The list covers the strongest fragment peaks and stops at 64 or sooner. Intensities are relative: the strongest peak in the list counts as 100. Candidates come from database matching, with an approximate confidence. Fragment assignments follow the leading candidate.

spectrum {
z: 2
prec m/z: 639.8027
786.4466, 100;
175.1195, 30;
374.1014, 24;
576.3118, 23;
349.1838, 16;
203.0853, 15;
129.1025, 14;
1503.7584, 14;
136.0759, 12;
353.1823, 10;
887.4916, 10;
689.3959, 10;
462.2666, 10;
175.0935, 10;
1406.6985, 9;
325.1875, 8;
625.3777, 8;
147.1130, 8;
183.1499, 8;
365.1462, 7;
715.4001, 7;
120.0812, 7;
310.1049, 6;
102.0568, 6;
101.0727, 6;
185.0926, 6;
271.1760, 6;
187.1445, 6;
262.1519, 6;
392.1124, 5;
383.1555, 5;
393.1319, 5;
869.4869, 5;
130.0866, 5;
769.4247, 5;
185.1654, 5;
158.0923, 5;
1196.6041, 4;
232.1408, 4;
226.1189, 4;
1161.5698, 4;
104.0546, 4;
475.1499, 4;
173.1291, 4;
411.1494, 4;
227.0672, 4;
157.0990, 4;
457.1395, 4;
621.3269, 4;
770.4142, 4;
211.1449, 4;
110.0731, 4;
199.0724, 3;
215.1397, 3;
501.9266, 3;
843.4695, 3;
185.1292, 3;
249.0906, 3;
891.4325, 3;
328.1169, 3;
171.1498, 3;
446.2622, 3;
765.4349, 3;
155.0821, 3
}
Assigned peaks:
y1 175.1195
y2 262.1519
y3 349.1838
y4 462.2666
y5 576.3118
y6 689.3959
y7 786.4466
y8 887.4916
b3 392.1124
y1-NH3 158.0923
y7-NH3 769.4247
y8-H2O 869.4869
b2-H2O 227.0672
b3-CH4SO 328.1169
b3-H2O 374.1014
b4-H2O 475.1499
a1 102.0568
int PL-CO 183.1499
int PL 211.1449
int M[Oxidation]T 249.0906
int PLN 325.1875
Imm-M 104.0546
Sequence: EDM[Oxidation]TPLNLSSR (99%)
Intensity explained: 55% | Cleavages seen: 8 of 10 | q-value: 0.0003 | Source protein: Protein Wiz (WIZ, O95785) | Taxon: Homo sapiens | Observed mass: 1277.591 Da

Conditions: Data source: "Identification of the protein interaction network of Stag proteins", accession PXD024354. Derived from Homo sapiens. Recorded for this sample: strain: HCT116 RAD21-mAID-mClover OsTIR1; material: chromatin-bound protein immunoprecipitate. Proteins were proteolysed with trypsin. MS used: Q Exactive. The software merged each recognised isotope cluster into one peak at charge 1.